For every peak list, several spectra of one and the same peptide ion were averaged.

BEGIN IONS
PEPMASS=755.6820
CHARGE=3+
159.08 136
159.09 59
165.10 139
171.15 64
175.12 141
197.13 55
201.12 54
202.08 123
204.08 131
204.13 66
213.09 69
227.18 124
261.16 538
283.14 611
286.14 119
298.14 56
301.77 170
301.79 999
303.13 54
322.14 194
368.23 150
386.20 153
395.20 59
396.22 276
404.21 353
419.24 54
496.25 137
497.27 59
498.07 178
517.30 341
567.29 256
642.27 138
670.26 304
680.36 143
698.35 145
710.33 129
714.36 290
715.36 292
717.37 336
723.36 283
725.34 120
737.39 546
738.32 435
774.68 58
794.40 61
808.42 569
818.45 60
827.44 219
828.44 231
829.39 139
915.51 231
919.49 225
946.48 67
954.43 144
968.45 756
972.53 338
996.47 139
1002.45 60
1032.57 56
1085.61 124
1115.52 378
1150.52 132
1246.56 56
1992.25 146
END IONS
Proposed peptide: SAYPGQITSNMFC[Carbamidomethyl]AGYLE[Methyl]GGK [0.99]
Modifications: carbamidomethylation on C13 and methylation on E18; Formula: C99H149N25O32S2; Calculated mass: 2264.0242 Da; Backbone bonds with an ion: 12 of 20
Fragment ions: 159.08 b2+; 204.13 y2+; 261.16 y3+; 283.14 int. PGQ; 303.13 int. TSN; 322.14 b3+; 386.20 y4-H2O+; 396.22 int. PGQI; 404.21 y4+; 497.27 int. PGQIT; 517.30 y5+; 680.36 y6+; 737.39 y7+; 808.42 y8+; 968.45 y9+; 1002.45 b10-NH3+; 1115.52 y10+; 1150.52 b11+; 1246.56 y11+

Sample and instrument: Sample from Escherichia coli. Fragmentation: HCD.